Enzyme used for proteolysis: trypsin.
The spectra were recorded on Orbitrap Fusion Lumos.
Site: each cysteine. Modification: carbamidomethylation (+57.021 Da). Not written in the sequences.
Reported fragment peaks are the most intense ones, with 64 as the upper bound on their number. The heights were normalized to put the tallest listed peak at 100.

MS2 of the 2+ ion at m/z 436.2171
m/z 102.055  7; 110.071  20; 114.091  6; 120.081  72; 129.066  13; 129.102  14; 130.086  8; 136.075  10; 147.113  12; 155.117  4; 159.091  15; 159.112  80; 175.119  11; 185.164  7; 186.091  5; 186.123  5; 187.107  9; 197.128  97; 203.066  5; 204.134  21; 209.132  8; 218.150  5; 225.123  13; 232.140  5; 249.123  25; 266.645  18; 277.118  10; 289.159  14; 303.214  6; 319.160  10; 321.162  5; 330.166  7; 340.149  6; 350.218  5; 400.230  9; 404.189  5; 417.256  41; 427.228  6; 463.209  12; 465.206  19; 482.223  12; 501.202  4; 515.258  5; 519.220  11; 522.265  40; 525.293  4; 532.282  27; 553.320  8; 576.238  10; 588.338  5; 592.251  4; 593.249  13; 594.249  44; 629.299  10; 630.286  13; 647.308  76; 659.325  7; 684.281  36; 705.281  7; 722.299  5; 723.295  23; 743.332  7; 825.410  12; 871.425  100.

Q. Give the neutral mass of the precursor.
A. 870.420 Da, the result of (m/z minus 1.00728) times 2.

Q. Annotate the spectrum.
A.
129.102 y1-H2O
130.086 y1-NH3
147.113 y1
197.128 a2
225.123 b2
266.645 y4++
303.214 y2
340.149 b3
400.230 y3-NH3
417.256 y3
501.202 int(DDNR)
515.258 y4-NH3
532.282 y4
629.299 y5-H2O
630.286 y5-NH3
647.308 y5
871.425 prec

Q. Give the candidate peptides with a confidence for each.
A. (-17.03)-QIDDNRK
Reliability: 99%